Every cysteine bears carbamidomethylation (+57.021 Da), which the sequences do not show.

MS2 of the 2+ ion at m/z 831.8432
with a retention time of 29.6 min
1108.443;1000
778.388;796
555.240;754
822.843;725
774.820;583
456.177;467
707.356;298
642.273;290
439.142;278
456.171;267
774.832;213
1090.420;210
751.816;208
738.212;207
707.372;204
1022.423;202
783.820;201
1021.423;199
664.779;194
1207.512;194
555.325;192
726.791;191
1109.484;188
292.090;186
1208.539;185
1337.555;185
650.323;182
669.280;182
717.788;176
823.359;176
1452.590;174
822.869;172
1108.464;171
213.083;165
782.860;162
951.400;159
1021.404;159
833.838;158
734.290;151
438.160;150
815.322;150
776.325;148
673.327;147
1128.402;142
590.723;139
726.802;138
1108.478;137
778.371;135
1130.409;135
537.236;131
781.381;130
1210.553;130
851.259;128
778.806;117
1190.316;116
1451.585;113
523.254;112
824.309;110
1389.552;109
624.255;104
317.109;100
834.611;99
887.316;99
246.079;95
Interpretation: NPDEVSY(ph)AGDNFVR - very high, 99%
Modified residues: phosphorylation on Y7
Elemental formula: C68H100N19O28P
Precursor mass error: -0.3 ppm
Bond coverage: 9 of 13
From protein: Pre-mRNA-splicing factor SLU7 (SLU7, O95391)
Position in protein: 303-316
Fragment assignments:
1108.443;1000 <y9>
778.388;796 <y7>
555.240;754 <b5>
822.843;725 <parent-H2O++>
774.820;583 <y13++>
456.177;467 <unassigned>
707.356;298 <y6>
642.273;290 <b6>
439.142;278 <b4-NH3>
456.171;267 <b4>
774.832;213 <unassigned>
1090.420;210 <y9-H2O>
751.816;208 <unassigned>
738.212;207 <unassigned>
707.372;204 <unassigned>
1022.423;202 <y8 isotope>
783.820;201 <unassigned>
1021.423;199 <y8>
664.779;194 <unassigned>
1207.512;194 <y10>
555.325;192 <unassigned>
726.791;191 <unassigned>
1109.484;188 <unassigned>
292.090;186 <unassigned>
1208.539;185 <unassigned>
1337.555;185 <unassigned>
650.323;182 <y5>
669.280;182 <unassigned>
717.788;176 <y12-NH3++>
823.359;176 <unassigned>
1452.590;174 <y12 isotope>
822.869;172 <unassigned>
1108.464;171 <unassigned>
213.083;165 <unassigned>
782.860;162 <parent-H3PO4++>
951.400;159 <unassigned>
1021.404;159 <unassigned>
833.838;158 <unassigned>
734.290;151 <unassigned>
438.160;150 <b4-H2O>
815.322;150 <unassigned>
776.325;148 <unassigned>
673.327;147 <unassigned>
1128.402;142 <b10>
590.723;139 <unassigned>
726.802;138 <unassigned>
1108.478;137 <unassigned>
778.371;135 <unassigned>
1130.409;135 <unassigned>
537.236;131 <b5-H2O>
781.381;130 <unassigned>
1210.553;130 <unassigned>
851.259;128 <unassigned>
778.806;117 <unassigned>
1190.316;116 <unassigned>
1451.585;113 <y12>
523.254;112 <unassigned>
824.309;110 <unassigned>
1389.552;109 <unassigned>
624.255;104 <b6-H2O>
317.109;100 <unassigned>
834.611;99 <unassigned>
887.316;99 <unassigned>
246.079;95 <unassigned>

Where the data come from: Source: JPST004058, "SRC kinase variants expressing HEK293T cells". Source organism: Homo sapiens. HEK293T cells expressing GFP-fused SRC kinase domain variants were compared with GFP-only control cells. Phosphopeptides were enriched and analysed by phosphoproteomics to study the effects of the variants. Experimental condition: strain: HEK293T; material: cell lysate; extract: TiO2 phosphopeptide enrichment. Enzyme: trypsin.